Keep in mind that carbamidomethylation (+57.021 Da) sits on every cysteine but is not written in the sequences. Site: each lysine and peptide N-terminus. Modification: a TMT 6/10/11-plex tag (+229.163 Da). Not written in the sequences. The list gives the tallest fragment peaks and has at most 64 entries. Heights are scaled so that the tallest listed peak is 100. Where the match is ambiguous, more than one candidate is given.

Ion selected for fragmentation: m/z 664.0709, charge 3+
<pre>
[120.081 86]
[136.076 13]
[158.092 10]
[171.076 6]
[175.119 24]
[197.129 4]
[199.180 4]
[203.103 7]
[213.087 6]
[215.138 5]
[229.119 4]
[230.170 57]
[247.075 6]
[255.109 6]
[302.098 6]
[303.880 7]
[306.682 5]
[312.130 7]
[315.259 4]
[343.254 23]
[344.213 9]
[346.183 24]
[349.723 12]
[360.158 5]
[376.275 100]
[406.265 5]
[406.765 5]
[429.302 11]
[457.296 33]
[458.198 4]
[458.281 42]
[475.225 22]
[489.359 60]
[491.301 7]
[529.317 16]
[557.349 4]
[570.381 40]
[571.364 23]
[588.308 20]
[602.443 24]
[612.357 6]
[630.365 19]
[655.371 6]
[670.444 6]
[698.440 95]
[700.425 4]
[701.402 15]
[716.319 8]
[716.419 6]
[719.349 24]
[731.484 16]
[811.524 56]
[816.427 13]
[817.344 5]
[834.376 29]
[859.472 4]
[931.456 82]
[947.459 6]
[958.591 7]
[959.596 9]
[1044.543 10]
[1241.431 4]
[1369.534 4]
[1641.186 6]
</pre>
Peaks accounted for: none
Suggested sequence: no peptide assigned
Observed mass: 1989.191 Da

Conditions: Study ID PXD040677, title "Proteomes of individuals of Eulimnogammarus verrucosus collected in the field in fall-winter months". Experimental condition: organism: Eulimnogammarus verrucosus; material: whole body; setting: lake littoral, field collected. The digest was prepared with trypsin. MS/MS acquired on Q Exactive HF. Where isotope peaks gave a fragment's charge, it was converted to its singly charged m/z.